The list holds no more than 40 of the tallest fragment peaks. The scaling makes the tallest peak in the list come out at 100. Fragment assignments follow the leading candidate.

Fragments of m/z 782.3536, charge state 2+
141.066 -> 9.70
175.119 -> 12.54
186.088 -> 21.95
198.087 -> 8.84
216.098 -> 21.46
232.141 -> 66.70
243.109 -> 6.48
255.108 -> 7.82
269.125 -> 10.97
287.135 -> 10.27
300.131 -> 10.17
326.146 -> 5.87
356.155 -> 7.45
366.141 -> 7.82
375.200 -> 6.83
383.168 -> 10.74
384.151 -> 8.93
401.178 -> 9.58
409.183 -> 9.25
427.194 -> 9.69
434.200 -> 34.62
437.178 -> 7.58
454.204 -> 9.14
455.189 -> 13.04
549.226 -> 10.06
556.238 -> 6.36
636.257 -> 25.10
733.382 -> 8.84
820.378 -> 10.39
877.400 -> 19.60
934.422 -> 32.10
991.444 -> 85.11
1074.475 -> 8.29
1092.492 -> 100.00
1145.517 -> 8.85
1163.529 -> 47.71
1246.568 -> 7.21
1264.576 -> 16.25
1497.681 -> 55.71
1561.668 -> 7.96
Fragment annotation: 175.12 y1, 186.09 b3, 198.09 internal NT-H2O, 216.10 internal NT, 232.14 y2, 243.11 internal GAN, 269.13 internal ANT-H2O, 287.14 internal ANT, 300.13 b4, 383.17 b5-H2O, 384.15 b5-NH3, 401.18 b5, 434.20 y4, 454.20 b6-H2O, 455.19 b6-NH3, 549.23 y5, 556.24 b7-NH3, 636.26 y6, 820.38 y8, 877.40 y9, 934.42 y10, 991.44 y11, 1074.48 y12-H2O, 1092.49 y12, 1145.52 y13-H2O, 1163.53 y13, 1246.57 y14-H2O, 1264.58 y14
Peptide call: GGANTATGGGALSDSDGR (prob. 0.99)
Modified residues: none | Calculated mass: 1562.6921 Da | Error: +0.4 ppm | Intensity explained: 81% | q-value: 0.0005 | Species: Spodoptera frugiperda | Order taken from the database: G1-A3, A11-L12, S15-D16

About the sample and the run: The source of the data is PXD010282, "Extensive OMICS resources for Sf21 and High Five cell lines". The study covers Spodoptera frugiperda and Trichoplusia ni. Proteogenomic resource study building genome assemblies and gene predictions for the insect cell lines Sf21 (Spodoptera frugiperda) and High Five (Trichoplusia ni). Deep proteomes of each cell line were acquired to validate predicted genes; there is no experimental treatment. Recorded for this sample: strain: Sf21; material: cells; extract: tryptic peptides, high pH reversed-phase prefractionated; method: MaxQuant Andromeda peak list, HCD FTMS. The digesting enzyme was trypsin. The software merged each recognised isotope cluster into one peak at charge 1.